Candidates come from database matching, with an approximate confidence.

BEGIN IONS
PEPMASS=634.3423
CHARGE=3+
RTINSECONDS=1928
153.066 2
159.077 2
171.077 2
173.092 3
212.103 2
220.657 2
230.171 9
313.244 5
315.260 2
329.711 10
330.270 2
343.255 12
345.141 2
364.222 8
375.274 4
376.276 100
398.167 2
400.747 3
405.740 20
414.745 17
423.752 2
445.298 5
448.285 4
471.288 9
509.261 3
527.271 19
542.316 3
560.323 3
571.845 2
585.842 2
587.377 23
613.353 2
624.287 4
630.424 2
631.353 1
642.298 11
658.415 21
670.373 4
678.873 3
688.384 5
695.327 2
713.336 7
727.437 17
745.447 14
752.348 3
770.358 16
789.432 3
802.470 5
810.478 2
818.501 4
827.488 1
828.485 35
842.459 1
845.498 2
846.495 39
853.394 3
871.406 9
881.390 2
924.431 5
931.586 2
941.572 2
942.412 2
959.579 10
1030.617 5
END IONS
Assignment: (tmt)-LPFASTLATGADC(triox)K(tmt) [90%]
Theoretical neutral mass: 1900.0018 Da; Explained intensity: 73%; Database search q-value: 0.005; Order not fixed by the main ion series: P2-F3
Explained peaks:
- 376.276: y1
- 846.495: b6
- 828.485: b6-H2O
- 587.377: b3
- 658.415: b4
- 527.271: y2
- 727.437: b5-H2O
- 770.358: y5
- 745.447: b5
- 343.255: b1
- 642.298: y3
- 959.579: b7
- 230.171: intact tag
- 871.406: y6
- 713.336: y4
- 1030.617: b8
- 924.431: y7-H2O
- 818.501: a6
- 624.287: y3-H2O
- 853.394: y6-H2O
- 509.261: y2-H2O
- 752.348: y5-H2O
- 173.092: AT internal
- 159.077: AS internal
- 941.572: b7-H2O
- 315.260: a1
- 345.141: TGAD internal
- 931.586: a7
- 695.327: y4-H2O
- 630.424: a4

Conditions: Origin (species): Chlamydomonas reinhardtii. The study examines extracellular vesicles released by the green microalga Chlamydomonas reinhardtii at different growth stages and under nitrogen depletion. EV proteomes were compared across logarithmic growth, nitrogen depletion and plateau (stationary) stage cultures, each in triplicate. Digestion protease: trypsin. Instrument: Orbitrap Fusion, HCD.